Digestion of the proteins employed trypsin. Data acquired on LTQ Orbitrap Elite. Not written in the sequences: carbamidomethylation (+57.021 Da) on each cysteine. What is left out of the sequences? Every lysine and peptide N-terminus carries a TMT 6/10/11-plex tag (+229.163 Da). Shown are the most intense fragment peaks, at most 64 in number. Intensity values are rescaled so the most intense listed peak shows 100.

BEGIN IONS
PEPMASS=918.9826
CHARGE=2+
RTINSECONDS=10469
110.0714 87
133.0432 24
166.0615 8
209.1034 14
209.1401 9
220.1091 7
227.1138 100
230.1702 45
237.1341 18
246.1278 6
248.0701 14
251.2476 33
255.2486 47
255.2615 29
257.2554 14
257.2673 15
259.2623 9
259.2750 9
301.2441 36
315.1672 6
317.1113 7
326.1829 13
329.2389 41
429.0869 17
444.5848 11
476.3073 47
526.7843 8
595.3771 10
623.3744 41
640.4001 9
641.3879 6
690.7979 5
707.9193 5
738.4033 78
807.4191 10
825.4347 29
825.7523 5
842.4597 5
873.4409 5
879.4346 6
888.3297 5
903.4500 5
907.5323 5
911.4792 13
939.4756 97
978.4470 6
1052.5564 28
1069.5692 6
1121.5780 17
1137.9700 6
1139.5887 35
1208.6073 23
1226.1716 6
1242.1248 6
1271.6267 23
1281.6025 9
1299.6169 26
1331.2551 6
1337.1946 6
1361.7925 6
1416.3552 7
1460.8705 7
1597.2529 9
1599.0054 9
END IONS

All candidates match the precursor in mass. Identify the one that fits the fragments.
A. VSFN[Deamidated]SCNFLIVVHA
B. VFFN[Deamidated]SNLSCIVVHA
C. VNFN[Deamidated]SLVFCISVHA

B (VFFN[Deamidated]SNLSCIVVHA). b and y ion matches: 4 for A, 11 for B and 3 for C.

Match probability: 99%
Labelled peaks: y2 227.1138 | y3 326.1829 | b1 329.2389 | b2 476.3073 | b3 623.3744 | b4 738.4033 | b5 825.4347 | b6 939.4756 | b7 1052.5564 | b8 1139.5887 | b9 1299.6169 | y2-H2O 209.1034 | b5-H2O 807.4191 | b8-H2O 1121.5780 | b9-H2O 1281.6025 | a1 301.2441 | a3 595.3771 | a6 911.4792 | a9 1271.6267 | int(VH-CO) 209.1401 | int(VH) 237.1341 | int(SC) 248.0701 | int(SNL) 315.1672 | int(N[Deamidated]SN) 317.1113 | H immonium 110.0714 | C(cam) immonium 133.0432 | cleaved tag 230.1702